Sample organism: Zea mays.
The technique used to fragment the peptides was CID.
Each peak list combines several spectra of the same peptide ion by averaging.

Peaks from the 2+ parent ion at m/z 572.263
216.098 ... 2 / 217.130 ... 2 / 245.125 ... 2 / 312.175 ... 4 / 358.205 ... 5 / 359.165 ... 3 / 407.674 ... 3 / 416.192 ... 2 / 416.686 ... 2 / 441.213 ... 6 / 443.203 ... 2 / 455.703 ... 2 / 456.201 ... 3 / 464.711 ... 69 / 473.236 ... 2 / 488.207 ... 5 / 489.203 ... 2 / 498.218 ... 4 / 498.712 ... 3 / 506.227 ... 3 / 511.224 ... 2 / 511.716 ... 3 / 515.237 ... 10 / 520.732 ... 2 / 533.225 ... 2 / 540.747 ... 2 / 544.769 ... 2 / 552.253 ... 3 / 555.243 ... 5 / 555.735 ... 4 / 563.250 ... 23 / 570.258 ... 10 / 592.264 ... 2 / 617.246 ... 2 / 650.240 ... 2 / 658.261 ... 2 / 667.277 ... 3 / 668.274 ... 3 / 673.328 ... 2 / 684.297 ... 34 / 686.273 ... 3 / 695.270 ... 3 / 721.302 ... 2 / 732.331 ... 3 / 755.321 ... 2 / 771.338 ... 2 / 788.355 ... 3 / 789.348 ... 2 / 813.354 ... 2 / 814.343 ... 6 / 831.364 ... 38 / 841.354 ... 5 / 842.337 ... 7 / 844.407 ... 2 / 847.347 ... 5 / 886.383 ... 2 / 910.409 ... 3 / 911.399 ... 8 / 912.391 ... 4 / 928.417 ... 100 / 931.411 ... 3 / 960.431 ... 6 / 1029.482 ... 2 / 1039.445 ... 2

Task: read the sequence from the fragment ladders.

At charge 2+, a precursor m/z of 572.263 gives a neutral mass of 1142.511 Da.

y-ion ladder, read starting at the C-terminus, from H2O plus a proton (19.018):
y2 312.175: +293.157 = a mass that would fit H + R
y3 441.213: +129.038 = E
y4 570.258: +129.045 = E
y5 684.297: +114.039 = N
y6 831.364: +147.067 = F
y7 928.417: +97.053 = P
y8 1029.482: +101.065 = T
The gap from the last y ion to the whole peptide (MH+) is 114.04, which corresponds to N

Together the steps give NTPFNEE<gap 293.157>, with each open stretch written as its mass.

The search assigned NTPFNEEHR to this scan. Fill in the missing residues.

293.157 Da is HR, whose residues add up to 293.160.
Peptide mass: 1142.510 Da (calculated).

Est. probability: 0.99
Peak assignments: {"b(2)": 216.10, "internal PF-CO": 217.13, "internal PF": 245.13, "y(2)": 312.18, "internal PFN": 359.17, "y(6)-NH3++": 407.67, "y(6)++": 416.19, "y(6)++ isotope": 416.69, "y(3)": 441.21, "y(7)-H2O++": 455.70, "y(7)-NH3++": 456.20, "y(7)++": 464.71, "internal PFNE": 488.21, "internal PFNE isotope": 489.20, "y(8)-H2O++": 506.23, "y(8)++": 515.24, "y(4)-H2O": 552.25, "parent-H2O++": 563.25, "y(4)": 570.26, "internal PFNEE": 617.25, "y(5)-NH3": 667.28, "y(5)": 684.30, "b(6)-NH3": 686.27, "y(6)-H2O": 813.35, "b(7)-H2O": 814.34, "y(6)": 831.36, "y(7)-H2O": 910.41, "y(7)-NH3": 911.40, "y(7)-NH3 isotope": 912.39, "y(7)": 928.42, "y(8)": 1029.48}